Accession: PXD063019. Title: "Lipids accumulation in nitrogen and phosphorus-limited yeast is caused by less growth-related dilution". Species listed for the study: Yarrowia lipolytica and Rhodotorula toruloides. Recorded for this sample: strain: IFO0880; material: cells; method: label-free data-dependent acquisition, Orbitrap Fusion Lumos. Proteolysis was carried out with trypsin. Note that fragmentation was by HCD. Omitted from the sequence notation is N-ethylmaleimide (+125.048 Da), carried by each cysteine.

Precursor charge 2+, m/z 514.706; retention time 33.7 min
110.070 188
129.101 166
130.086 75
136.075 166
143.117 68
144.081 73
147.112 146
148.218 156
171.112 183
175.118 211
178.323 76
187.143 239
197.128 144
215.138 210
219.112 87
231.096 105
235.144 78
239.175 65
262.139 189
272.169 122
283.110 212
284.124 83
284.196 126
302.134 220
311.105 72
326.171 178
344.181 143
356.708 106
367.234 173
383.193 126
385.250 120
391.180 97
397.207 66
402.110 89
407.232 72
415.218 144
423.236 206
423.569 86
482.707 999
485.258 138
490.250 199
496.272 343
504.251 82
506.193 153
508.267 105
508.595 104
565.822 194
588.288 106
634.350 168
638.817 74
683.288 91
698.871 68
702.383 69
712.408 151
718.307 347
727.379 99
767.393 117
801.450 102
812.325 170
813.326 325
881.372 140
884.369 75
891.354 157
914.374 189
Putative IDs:
1. M[Oxidation]YCVEDK (confidence 0.99)
Modifications: oxidation on M1
Elemental formula: C43H65N9O16S2
Intensity explained: 30%
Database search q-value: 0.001
Precursor neutral mass: 1027.397 Da
Order taken from the database: none
Annotated peaks: y1 (147.112), y2 (262.139), y3 (391.180), y4 (490.250), y5 (718.307), y6 (881.372), b2 (311.105), y1-H2O (129.101), y1-NH3 (130.086), a2 (283.110), parent-CH4SO++ (482.707), parent-NH3++ (506.193), Y immonium (136.075)